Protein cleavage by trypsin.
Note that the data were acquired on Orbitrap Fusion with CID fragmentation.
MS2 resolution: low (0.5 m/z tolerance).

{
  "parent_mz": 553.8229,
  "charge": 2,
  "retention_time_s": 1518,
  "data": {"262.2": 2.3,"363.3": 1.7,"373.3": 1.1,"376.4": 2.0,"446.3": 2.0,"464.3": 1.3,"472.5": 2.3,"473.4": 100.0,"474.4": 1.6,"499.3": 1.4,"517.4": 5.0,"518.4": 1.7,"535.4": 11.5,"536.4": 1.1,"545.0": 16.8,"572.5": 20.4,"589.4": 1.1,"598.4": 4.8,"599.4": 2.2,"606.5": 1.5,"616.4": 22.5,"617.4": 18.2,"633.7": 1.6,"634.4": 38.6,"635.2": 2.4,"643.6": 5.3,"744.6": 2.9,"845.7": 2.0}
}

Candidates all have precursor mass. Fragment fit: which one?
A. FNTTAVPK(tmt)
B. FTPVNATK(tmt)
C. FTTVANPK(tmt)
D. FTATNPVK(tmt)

A = FNTTAVPK(tmt). b and y ions matched in the spectrum: 11 for A, 1 for B, 3 for C and 3 for D.

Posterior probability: 99%
Assignments:
| m/z | ion |
|---|---|
| 473.4 | y2 |
| 634.4 | b6 |
| 616.4 | b6-H2O |
| 572.5 | y3 |
| 545.0 | precursor-H2O^2+ |
| 535.4 | b5 |
| 643.6 | y4 |
| 517.4 | b5-H2O |
| 744.6 | y5 |
| 262.2 | b2 |
| 376.4 | y1 |
| 446.3 | b4-H2O |
| 363.3 | b3 |
| 474.4 | y2 13C |
| 464.3 | b4 |
| 536.4 | b5 13C |